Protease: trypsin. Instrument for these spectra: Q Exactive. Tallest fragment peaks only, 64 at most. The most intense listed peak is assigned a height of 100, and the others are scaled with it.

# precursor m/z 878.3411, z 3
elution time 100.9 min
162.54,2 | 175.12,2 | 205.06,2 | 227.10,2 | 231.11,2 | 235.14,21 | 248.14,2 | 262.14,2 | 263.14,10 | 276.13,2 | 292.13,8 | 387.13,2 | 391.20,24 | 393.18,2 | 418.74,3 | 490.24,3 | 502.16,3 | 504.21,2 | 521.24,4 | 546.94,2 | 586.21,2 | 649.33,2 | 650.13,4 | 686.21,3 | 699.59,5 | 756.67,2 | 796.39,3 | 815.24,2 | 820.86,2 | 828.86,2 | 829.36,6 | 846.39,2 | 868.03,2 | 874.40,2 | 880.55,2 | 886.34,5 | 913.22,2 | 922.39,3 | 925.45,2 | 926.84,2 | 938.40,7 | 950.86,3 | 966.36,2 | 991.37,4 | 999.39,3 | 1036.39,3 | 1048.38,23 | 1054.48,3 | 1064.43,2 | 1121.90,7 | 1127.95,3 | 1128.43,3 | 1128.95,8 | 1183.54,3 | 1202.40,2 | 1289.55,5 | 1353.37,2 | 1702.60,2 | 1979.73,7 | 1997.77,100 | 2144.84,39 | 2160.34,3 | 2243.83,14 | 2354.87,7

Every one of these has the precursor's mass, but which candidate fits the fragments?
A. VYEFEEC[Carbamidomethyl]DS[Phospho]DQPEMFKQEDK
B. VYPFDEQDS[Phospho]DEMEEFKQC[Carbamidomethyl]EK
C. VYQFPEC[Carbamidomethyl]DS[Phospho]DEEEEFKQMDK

VYQFPEC[Carbamidomethyl]DS[Phospho]DEEEEFKQMDK, listed as C. The matched b and y ions number 5 for A, 1 for B and 12 for C.

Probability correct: 99%
Labelled peaks:
| m/z | ion |
|---|---|
| 227.10 | internal PE |
| 235.14 | a2 |
| 248.14 | internal QF-CO |
| 262.14 | y2 |
| 263.14 | b2 |
| 276.13 | internal QF |
| 292.13 | internal YQ |
| 387.13 | internal PEC[Carbamidomethyl] |
| 391.20 | b3 |
| 393.18 | y3 |
| 502.16 | internal PEC[Carbamidomethyl]D |
| 504.21 | y4-NH3 |
| 521.24 | y4 |
| 649.33 | y5 |
| 796.39 | y6 |
| 886.34 | y14-H3PO4++ |
| 925.45 | y7 |
| 950.86 | y15-H3PO4++ |
| 999.39 | y16-H3PO4++ |
| 1048.38 | y16++ |
| 1054.48 | y8 |
| 1121.90 | y17++ |
| 1183.54 | y9 |
| 1997.77 | y16-H3PO4 |
| 2144.84 | y17-H3PO4 |
| 2354.87 | b18-NH3 |